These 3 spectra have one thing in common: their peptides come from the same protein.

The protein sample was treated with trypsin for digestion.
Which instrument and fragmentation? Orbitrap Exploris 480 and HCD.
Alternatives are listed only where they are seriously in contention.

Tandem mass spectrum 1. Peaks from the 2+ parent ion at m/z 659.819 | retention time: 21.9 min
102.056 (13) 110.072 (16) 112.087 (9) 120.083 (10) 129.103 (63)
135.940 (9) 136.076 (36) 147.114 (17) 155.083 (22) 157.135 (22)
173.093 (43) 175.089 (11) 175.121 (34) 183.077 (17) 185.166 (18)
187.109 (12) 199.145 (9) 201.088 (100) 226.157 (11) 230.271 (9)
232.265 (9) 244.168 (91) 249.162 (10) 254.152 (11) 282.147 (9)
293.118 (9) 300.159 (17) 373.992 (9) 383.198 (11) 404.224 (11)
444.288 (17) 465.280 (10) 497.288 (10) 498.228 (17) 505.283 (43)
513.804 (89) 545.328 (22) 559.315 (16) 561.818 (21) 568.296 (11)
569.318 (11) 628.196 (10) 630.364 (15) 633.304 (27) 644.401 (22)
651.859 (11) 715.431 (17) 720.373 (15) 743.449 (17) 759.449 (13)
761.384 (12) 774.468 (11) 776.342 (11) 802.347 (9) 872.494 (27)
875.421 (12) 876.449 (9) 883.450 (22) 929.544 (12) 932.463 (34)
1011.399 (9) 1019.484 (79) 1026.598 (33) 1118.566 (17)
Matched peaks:
m/z 147.114: y1 +K
m/z 244.168: y2 +P
m/z 444.288: y4 +SL
m/z 559.315: y5 +D
m/z 761.384: y6 +W[Oxidation]
m/z 875.421: y7 +N
m/z 932.463: y8 +G
m/z 1019.484: y9 +S
m/z 1118.566: y10 +V
m/z 201.088: b2 +EA
m/z 300.159: b3 +V
m/z 129.103: y1-18
m/z 226.157: y2-18
m/z 183.077: b2-18
m/z 282.147: b3-18
m/z 102.056: a1
m/z 173.093: a2
Proposed peptides:
1. EAVSGNW[Oxidation]DSLPK: probable

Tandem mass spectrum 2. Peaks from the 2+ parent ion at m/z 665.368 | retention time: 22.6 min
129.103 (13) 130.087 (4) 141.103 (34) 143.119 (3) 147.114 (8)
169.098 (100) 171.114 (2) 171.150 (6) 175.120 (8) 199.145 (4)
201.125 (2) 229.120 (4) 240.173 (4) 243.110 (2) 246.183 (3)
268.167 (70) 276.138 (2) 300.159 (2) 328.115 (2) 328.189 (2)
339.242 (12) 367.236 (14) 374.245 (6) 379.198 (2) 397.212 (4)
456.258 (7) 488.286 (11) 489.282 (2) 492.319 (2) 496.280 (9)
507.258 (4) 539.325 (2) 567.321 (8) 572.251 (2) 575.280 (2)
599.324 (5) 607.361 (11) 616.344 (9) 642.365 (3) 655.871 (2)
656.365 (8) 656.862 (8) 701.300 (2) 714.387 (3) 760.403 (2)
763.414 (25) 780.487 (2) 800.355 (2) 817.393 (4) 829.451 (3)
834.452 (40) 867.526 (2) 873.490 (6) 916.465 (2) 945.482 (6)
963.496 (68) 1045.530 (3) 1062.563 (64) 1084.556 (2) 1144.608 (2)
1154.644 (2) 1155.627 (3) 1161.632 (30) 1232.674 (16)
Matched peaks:
m/z 147.114: y1 +K
m/z 246.183: y2 +V
m/z 374.245: y4 +GA
m/z 488.286: y5 +N
m/z 616.344: y6 +Q
m/z 763.414: y7 +F
m/z 834.452: y8 +A
m/z 963.496: y9 +E
m/z 1062.563: y10 +V
m/z 1161.632: y11 +V
m/z 1232.674: y12 +A
m/z 169.098: b2 +PA
m/z 268.167: b3 +V
m/z 367.236: b4 +V
m/z 496.280: b5 +E
m/z 567.321: b6 +A
m/z 714.387: b7 +F
m/z 1084.556: b11
m/z 129.103: y1-18
m/z 130.087: y1-17
m/z 599.324: y6-17
m/z 300.159: y6-17(2+)
m/z 945.482: y9-18
m/z 1045.530: y10-17
m/z 1144.608: y11-17
m/z 141.103: a2
m/z 240.173: a3
m/z 339.242: a4
m/z 539.325: a6
m/z 656.365: precursor-18(2+)
m/z 143.119: internal-AV-28
m/z 171.114: internal-AV
m/z 171.150: internal-VV-28
m/z 199.145: internal-VV
m/z 201.125: internal-VE-28
m/z 229.120: internal-VE
m/z 243.110: internal-QN
m/z 276.138: internal-FQ
m/z 328.189: internal-VVE
m/z 656.862: precursor-18(2+) M+1
Proposed peptides:
1. PAVVEAFQNGAVK: secure

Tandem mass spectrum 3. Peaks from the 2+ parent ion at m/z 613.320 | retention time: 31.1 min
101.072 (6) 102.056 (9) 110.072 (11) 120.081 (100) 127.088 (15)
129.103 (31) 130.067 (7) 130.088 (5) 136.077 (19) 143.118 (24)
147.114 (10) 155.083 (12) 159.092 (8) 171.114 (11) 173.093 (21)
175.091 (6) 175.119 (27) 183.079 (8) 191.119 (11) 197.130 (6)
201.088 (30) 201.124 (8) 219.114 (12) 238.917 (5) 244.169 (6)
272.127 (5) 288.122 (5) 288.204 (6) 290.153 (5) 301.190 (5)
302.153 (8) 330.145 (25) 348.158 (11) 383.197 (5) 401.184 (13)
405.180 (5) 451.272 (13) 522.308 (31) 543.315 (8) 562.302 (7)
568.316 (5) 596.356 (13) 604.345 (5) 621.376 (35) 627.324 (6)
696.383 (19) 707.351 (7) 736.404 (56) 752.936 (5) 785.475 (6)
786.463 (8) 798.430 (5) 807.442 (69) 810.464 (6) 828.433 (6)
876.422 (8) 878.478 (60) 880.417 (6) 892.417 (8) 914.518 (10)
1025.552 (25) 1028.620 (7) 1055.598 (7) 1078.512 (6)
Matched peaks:
m/z 175.119: y1 +R
m/z 288.204: y2 +L
m/z 451.272: y3 +Y
m/z 522.308: y4 +A
m/z 621.376: y5 +V
m/z 736.404: y6 +N[Deamidated]
m/z 807.442: y7 +A
m/z 878.478: y8 +A
m/z 1025.552: y9 +F
m/z 201.088: b2 +EA
m/z 348.158: b3 +F
m/z 604.345: y5-17
m/z 183.079: b2-18
m/z 330.145: b3-18
m/z 401.184: b4-18
m/z 102.056: a1
m/z 173.093: a2
m/z 143.118: internal-VA-28
m/z 171.114: internal-VA
m/z 191.119: internal-AF-28
m/z 219.114: internal-AF
m/z 290.153: internal-AFA
m/z 405.180: internal-FAAN[Deamidated]
m/z 120.081: imm F
m/z 136.077: imm Y
Proposed peptides:
1. EAFAAN[Deamidated]VAYLR: secure

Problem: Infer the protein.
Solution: FMN-binding glutamate synthase family protein (C3Y92_08075, A0A4P6HPT4, Solidesulfovibrio carbinolicus).

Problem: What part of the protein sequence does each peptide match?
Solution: PAVVEAFQNGAVK (257-269), EAFAANVAYLR (290-300), EAVSGNWDSLPK (434-445).

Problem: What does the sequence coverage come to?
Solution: A total of 36 of 544 residues (7%).